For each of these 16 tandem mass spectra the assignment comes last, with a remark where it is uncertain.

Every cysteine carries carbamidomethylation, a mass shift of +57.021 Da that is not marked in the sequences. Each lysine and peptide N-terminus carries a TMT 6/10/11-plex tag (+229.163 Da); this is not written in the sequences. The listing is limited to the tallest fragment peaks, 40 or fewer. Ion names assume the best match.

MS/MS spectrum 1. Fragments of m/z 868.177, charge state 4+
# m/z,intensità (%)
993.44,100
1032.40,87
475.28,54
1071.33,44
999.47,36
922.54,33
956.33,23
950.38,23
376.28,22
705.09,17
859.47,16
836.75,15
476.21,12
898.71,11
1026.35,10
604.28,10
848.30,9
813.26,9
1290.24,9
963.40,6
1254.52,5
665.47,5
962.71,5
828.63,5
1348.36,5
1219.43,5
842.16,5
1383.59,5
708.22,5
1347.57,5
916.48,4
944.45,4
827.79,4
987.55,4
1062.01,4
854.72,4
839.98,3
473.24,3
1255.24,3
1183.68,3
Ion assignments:
| m/z | ion |
|---|---|
| 376.28 | y1 |
| 475.28 | y2 |
| 604.28 | y3 |
| 665.47 | y11(2+) |
| 898.71 | b13(2+) |
| 1071.33 | b16(2+) |
| 1183.68 | b18(2+) |
| 1254.52 | b20(2+) |
| 1290.24 | b21(2+) |
| 1347.57 | b22(2+) |
| 944.45 | y7-18 |
| 956.33 | b8-98 |
| 1062.01 | b16-18(2+) |
| 1026.35 | a8 |
| 705.09 | y4 or y16-17(3+) |
| 476.21 | y2 13C |
Matches:
  AEGAGT(+79.97)EEEGTPKESEPQAAADATEVK, tentative, 45%
  AEGAGTEEEGT(+79.97)PKESEPQAAADATEVK, speculative, 35%
  AEGAGTEEEGTPKES(+79.97)EPQAAADATEVK, speculative, 15%

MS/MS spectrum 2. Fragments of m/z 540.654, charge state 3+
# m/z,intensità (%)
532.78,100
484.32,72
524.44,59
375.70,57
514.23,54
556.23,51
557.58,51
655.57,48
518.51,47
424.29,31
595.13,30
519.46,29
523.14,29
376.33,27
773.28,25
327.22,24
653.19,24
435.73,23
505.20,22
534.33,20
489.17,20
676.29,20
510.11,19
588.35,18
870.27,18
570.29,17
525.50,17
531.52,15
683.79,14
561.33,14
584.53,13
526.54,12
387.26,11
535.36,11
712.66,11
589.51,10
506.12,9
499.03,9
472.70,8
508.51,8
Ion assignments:
| m/z | ion |
|---|---|
| 676.29 | y6 |
| 773.28 | y7 |
| 387.26 | y7(2+) |
| 870.27 | y8 |
| 435.73 | y8(2+) |
| 484.32 | y9(2+) |
| 532.78 | y10(2+) |
| 561.33 | y11(2+) |
| 556.23 | b4 |
| 653.19 | b5 |
| 375.70 | b6(2+) |
| 424.29 | b7(2+) |
| 472.70 | b8(2+) |
Matches:
  TPAGPPPPPPPPLR, good, 90%
Backbone bonds with an ion: 6 of 13; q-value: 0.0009

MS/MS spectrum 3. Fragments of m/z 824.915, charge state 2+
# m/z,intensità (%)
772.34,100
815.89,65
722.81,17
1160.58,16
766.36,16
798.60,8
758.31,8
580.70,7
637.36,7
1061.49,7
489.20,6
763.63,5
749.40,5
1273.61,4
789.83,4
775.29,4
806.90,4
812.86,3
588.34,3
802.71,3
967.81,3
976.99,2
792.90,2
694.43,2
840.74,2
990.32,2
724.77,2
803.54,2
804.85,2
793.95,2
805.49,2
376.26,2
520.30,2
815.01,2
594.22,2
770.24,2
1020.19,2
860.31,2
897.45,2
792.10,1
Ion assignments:
| m/z | ion |
|---|---|
| 376.26 | y4 |
| 489.20 | y5 |
| 588.34 | y6 |
| 990.32 | b7 |
| 1061.49 | b8 |
| 1160.58 | b9 |
| 772.34 | b5-18 |
| 815.89 | precursor-18(2+) |
Matches:
  EDSTQEAAVLNGVS, good, 90%
Backbone bonds with an ion: 4 of 13; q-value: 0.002

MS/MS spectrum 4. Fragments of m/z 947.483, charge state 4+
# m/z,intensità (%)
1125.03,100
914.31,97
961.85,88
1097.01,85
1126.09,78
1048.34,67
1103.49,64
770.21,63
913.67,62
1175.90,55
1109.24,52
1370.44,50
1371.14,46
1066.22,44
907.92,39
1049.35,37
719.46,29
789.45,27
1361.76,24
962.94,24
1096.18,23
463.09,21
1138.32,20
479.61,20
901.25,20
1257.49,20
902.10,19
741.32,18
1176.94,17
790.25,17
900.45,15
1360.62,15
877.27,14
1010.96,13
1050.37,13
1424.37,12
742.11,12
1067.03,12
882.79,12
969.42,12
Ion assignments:
| m/z | ion |
|---|---|
| 463.09 | y2 |
| 969.42 | y15(2+) |
| 1097.01 | y18(2+) |
| 1125.03 | y19(2+) |
| 1175.90 | y20(2+) |
| 1370.44 | y23(2+) |
| 913.67 | y23(3+) |
| 741.32 | b5 |
| 901.25 | b6 |
| 719.46 | b10(2+) |
| 1360.62 | b23(2+) |
| 1424.37 | b24(2+) |
| 1048.34 | b7 or y17(2+) |
| 1257.49 | y21(2+) or b9-17 |
Matches:
  SPLTICFPEYTGPSAFTEAVAHIQGQYESK, good, 90%
Backbone bonds with an ion: 10 of 29; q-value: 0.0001

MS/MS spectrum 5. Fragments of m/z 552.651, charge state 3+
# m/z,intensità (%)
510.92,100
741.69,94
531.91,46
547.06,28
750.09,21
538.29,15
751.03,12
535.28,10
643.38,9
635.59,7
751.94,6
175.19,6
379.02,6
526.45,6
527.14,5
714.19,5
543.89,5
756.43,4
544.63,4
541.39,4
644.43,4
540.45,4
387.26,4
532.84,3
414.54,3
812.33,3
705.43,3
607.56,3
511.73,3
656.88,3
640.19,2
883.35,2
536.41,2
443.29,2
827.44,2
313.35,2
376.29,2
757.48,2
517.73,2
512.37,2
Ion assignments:
| m/z | ion |
|---|---|
| 175.19 | y1 |
| 387.26 | y3 |
| 607.56 | y11(2+) |
| 656.88 | y12(2+) |
| 443.29 | b2 |
| 643.38 | b4 |
| 756.43 | b5 |
| 827.44 | b6 |
| 635.59 | b10(2+) |
| 741.69 | b12(2+) |
| 547.06 | precursor-18(3+) |
| 644.43 | b4 13C |
| 757.48 | b5 13C |
Matches:
  NVTVLAATNRPDR, firm, 99%
Backbone bonds with an ion: 7 of 12; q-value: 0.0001

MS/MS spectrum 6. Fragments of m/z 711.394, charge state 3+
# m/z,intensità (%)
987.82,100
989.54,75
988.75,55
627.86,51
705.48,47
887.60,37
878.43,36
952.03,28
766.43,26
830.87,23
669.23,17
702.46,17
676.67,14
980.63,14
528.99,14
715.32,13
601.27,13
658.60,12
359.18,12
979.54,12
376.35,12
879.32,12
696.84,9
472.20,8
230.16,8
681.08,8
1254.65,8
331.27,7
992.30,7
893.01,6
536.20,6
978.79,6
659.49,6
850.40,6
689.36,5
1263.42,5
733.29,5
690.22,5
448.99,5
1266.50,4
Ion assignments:
| m/z | ion |
|---|---|
| 376.35 | y1 |
| 448.99 | y3(2+) |
| 528.99 | y4(2+) |
| 1254.65 | y6 |
| 627.86 | y6(2+) |
| 766.43 | y8(2+) |
| 830.87 | y9(2+) |
| 887.60 | y10(2+) |
| 359.18 | b1 |
| 472.20 | b2 |
| 601.27 | b3 |
| 715.32 | b4 |
| 878.43 | b5 |
| 331.27 | a1 |
| 850.40 | a5 |
| 705.48 | precursor-18(3+) |
| 879.32 | b5 13C |
Matches:
  EIENYPTCYKK, firm, 99%
Backbone bonds with an ion: 8 of 10; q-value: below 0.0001

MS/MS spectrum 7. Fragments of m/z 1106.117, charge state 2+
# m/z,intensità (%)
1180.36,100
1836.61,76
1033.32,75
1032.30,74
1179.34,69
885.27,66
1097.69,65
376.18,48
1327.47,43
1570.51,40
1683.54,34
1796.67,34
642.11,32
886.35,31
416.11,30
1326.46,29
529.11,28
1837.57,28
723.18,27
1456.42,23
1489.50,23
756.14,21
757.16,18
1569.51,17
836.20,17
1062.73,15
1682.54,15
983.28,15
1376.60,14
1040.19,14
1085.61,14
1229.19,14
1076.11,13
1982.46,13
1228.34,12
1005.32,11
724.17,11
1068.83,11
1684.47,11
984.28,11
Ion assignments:
| m/z | ion |
|---|---|
| 376.18 | y1 |
| 723.18 | y4 |
| 836.20 | y5 |
| 983.28 | y6 |
| 1179.34 | y8 |
| 1326.46 | y9 |
| 1569.51 | y11 |
| 1682.54 | y12 |
| 416.11 | b1 |
| 529.11 | b2 |
| 642.11 | b3 |
| 756.14 | b4 |
| 885.27 | b5 |
| 1032.30 | b6 |
| 1228.34 | b8 |
| 1097.69 | precursor-17(2+) |
| 724.17 | y4 13C |
| 886.35 | b5 13C |
| 984.28 | y6 13C |
Matches:
  WLLNEFPVFITMDK, firm, 99%
Backbone bonds with an ion: 10 of 13; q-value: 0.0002

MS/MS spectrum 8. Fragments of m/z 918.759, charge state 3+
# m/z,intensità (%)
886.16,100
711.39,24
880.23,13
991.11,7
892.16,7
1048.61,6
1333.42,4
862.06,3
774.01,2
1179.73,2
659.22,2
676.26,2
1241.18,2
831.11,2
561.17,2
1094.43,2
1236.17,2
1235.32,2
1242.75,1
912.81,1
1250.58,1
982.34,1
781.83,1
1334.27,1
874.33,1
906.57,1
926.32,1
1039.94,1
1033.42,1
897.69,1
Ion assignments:
| m/z | ion |
|---|---|
| 711.39 | y12(2+) |
| 862.06 | y15(2+) |
| 991.11 | y17(2+) |
| 1048.61 | y18(2+) |
| 1179.73 | y20(2+) |
| 659.22 | b3 |
| 774.01 | b4 |
| 1333.42 | b9 |
| 886.16 | precursor-98(3+) |
| 1334.27 | b9 13C |
Matches:
  S(+79.97)FDDEESVDGNRPSSAASAFK, good, 90%
Backbone bonds with an ion: 5 of 20; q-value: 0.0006

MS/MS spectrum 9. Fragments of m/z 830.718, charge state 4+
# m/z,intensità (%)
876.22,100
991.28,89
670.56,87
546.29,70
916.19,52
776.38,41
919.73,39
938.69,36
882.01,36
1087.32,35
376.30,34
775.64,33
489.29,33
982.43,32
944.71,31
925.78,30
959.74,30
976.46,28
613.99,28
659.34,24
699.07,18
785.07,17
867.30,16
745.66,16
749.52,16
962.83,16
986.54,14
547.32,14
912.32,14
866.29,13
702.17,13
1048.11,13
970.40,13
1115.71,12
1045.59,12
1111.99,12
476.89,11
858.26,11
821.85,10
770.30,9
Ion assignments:
| m/z | ion |
|---|---|
| 376.30 | y1 |
| 546.29 | y3 |
| 659.34 | y4 |
| 702.17 | y13(2+) |
| 745.66 | y14(2+) |
| 876.22 | y16(2+) |
| 912.32 | y17(2+) |
| 962.83 | y18(2+) |
| 991.28 | y19(2+) |
| 1111.99 | y21(2+) |
| 770.30 | b6 |
| 970.40 | b8 |
| 613.99 | b10(2+) |
| 699.07 | b12(2+) |
| 749.52 | b13(2+) |
| 785.07 | b14(2+) |
| 866.29 | b15(2+) |
| 916.19 | b16(2+) |
| 959.74 | b17(2+) |
| 1045.59 | b19(2+) |
| 1115.71 | b21-18(2+) |
| 489.29 | y2 or b3 |
| 547.32 | y3 13C |
Matches:
  SGDAPITVQQLGTAYVSATTGAVATALGLK, good, 90%
Backbone bonds with an ion: 15 of 29; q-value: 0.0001

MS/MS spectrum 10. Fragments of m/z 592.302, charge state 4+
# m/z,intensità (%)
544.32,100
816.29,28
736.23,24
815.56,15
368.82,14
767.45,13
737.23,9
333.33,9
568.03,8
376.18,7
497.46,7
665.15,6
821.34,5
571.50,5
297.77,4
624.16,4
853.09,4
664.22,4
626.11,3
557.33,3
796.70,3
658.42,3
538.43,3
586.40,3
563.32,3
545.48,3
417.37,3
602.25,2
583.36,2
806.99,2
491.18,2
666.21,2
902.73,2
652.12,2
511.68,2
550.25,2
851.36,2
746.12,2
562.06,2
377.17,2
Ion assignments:
| m/z | ion |
|---|---|
| 767.45 | y12(2+) |
| 815.56 | y13(2+) |
| 544.32 | y13(3+) |
| 665.15 | b5 |
| 333.33 | b5(2+) |
| 736.23 | b6 |
| 666.21 | b5 13C |
| 737.23 | b6 13C |
Matches:
  GPLPAAPPTAPERQPS(+79.97)WER, good, 85%
  something unlisted, speculative, 15%
Backbone bonds with an ion: 3 of 18; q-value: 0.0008

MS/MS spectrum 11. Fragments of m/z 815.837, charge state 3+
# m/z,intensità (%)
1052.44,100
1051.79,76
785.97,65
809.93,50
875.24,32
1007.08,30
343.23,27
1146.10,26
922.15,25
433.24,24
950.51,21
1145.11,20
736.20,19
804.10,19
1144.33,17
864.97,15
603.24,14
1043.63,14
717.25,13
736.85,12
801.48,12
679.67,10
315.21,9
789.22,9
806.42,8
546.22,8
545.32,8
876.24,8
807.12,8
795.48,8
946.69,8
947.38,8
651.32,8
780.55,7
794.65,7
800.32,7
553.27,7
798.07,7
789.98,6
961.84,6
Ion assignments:
| m/z | ion |
|---|---|
| 433.24 | y2 |
| 546.22 | y3 |
| 603.24 | y4 |
| 717.25 | y5 |
| 875.24 | y7 |
| 1144.33 | y10 |
| 947.38 | y17(2+) |
| 1052.44 | y19(2+) |
| 343.23 | b1 |
| 553.27 | b3 |
| 806.42 | b5 |
| 545.32 | b8(2+) |
| 651.32 | b10(2+) |
| 679.67 | b11(2+) |
| 736.20 | b12(2+) |
| 785.97 | b13(2+) |
| 864.97 | b15(2+) |
| 922.15 | b16(2+) |
| 950.51 | b17(2+) |
| 1007.08 | b18(2+) |
| 800.32 | y6-18 |
| 801.48 | y6-17 |
| 315.21 | a1 |
| 809.93 | precursor-18(3+) |
| 876.24 | y7 13C |
Matches:
  LPIPRPGEVLGLVGTNGIGK, firm, 99%
Backbone bonds with an ion: 12 of 19; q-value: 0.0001

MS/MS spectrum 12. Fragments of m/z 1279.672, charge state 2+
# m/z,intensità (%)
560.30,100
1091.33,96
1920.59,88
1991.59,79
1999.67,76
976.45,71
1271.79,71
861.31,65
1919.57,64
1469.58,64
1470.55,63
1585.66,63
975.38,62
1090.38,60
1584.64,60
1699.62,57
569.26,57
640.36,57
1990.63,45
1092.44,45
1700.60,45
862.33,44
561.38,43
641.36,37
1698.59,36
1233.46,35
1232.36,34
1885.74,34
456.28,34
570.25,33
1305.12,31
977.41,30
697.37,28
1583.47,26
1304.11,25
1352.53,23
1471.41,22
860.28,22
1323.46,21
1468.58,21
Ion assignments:
| m/z | ion |
|---|---|
| 560.30 | y3 |
| 861.31 | y5 |
| 1468.58 | y10 |
| 1583.47 | y11 |
| 1698.59 | y12 |
| 456.28 | b2 |
| 569.26 | b3 |
| 640.36 | b4 |
| 697.37 | b5 |
| 860.28 | b6 |
| 975.38 | b7 |
| 1090.38 | b8 |
| 1323.46 | a10 |
| 561.38 | y3 13C |
| 862.33 | y5 13C |
Matches:
  LLLAGYDDFNCSVWDALK, firm, 99%
Backbone bonds with an ion: 9 of 17; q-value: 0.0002

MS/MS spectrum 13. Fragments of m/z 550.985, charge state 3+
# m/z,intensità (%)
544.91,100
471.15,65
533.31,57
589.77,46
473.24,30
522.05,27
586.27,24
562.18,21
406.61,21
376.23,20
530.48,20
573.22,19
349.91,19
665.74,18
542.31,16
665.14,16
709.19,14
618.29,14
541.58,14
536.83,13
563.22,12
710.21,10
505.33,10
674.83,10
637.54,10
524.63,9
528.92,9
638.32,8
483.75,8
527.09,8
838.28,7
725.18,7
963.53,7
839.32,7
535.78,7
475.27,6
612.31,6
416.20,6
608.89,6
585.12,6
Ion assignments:
| m/z | ion |
|---|---|
| 416.20 | y3 |
| 473.24 | y4 |
| 586.27 | y5 |
| 542.31 | y10(2+) |
| 483.75 | b7(2+) |
| 533.31 | b8(2+) |
| 589.77 | b9(2+) |
| 618.29 | b10(2+) |
| 674.83 | b11(2+) |
| 544.91 | precursor-18(3+) |
Matches:
  QPIGPEDVLGLQR, good, 90%
Backbone bonds with an ion: 6 of 12; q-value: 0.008

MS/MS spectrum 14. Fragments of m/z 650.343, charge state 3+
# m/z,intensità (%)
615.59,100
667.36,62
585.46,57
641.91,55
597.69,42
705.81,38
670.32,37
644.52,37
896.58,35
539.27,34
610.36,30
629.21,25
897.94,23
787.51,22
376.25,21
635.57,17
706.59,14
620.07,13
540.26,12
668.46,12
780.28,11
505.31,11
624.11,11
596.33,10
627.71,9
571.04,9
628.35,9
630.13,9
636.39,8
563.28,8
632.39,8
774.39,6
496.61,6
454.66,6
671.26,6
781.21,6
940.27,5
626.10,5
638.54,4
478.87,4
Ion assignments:
| m/z | ion |
|---|---|
| 376.25 | y1 |
| 539.27 | y2 |
| 610.36 | y3 |
| 667.36 | y4 |
| 629.21 | y9(2+) |
| 454.66 | b5(2+) |
| 585.46 | b7(2+) |
| 641.91 | b8(2+) |
| 670.32 | b9(2+) |
| 705.81 | b10(2+) |
| 787.51 | b11(2+) |
| 505.31 | a2 or b6(2+) |
| 644.52 | precursor-18(3+) |
| 540.26 | y2 13C |
| 668.46 | y4 13C |
Matches:
  RFCNTTCLGAYK, firm, 99%
Backbone bonds with an ion: 7 of 11; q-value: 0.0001

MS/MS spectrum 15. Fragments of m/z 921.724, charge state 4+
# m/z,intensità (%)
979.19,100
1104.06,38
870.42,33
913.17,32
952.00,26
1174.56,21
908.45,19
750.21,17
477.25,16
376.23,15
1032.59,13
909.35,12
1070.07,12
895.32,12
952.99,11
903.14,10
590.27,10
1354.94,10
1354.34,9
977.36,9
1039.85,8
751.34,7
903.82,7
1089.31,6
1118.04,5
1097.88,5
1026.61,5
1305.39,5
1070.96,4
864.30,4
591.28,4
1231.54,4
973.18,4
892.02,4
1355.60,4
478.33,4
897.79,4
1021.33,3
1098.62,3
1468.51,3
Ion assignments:
| m/z | ion |
|---|---|
| 376.23 | y1 |
| 477.25 | y2 |
| 590.27 | y3 |
| 750.21 | y4 |
| 977.36 | y6 |
| 908.45 | b14(2+) |
| 952.00 | b15(2+) |
| 1174.56 | b19(2+) |
| 1231.54 | b20(2+) |
| 1354.34 | b22(2+) |
| 1021.33 | b8-17 |
| 1355.60 | a11 |
| 478.33 | y2 13C |
| 591.28 | y3 13C |
| 751.34 | y4 13C |
Matches:
  GDPPQLSNSEEREFSPSFINFVNLCLTK, good, 90%
Backbone bonds with an ion: 9 of 27; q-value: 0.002

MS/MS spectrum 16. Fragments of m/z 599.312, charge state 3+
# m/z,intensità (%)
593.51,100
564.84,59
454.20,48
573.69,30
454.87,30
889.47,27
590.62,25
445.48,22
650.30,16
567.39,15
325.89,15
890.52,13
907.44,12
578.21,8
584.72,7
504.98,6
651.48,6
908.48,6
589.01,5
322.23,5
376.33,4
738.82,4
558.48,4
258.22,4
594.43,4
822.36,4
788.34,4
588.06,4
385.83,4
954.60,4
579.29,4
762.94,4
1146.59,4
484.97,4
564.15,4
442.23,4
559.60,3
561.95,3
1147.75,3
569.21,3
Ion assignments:
| m/z | ion |
|---|---|
| 650.30 | y6 |
| 325.89 | y6(2+) |
| 907.44 | y8 |
| 454.20 | y8(2+) |
| 504.98 | y9(2+) |
| 569.21 | y10(2+) |
| 558.48 | b3 |
| 788.34 | b5 |
| 889.47 | b6 |
| 1146.59 | b8 |
| 573.69 | b8(2+) |
| 762.94 | b12(2+) |
| 442.23 | b2-17 |
| 484.97 | b7-18(2+) |
| 564.84 | b8-18(2+) |
| 445.48 | y8-18(2+) or b6(2+) |
| 593.51 | precursor-18(3+) |
| 651.48 | y6 13C |
| 890.52 | b6 13C |
| 908.48 | y8 13C |
Matches:
  TQVTETPCPPPSPR, good, 90%
Backbone bonds with an ion: 6 of 13; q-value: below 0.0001

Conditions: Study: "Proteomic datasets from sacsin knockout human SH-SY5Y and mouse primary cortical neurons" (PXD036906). organism=Mus musculus. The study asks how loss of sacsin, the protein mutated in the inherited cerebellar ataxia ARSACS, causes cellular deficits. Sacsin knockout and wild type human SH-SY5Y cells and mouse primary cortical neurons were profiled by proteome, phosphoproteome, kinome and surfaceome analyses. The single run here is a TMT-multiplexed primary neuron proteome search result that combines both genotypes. Protease: trypsin. Fragmentation = CID. Expect fragment mass errors of up to 0.5 m/z.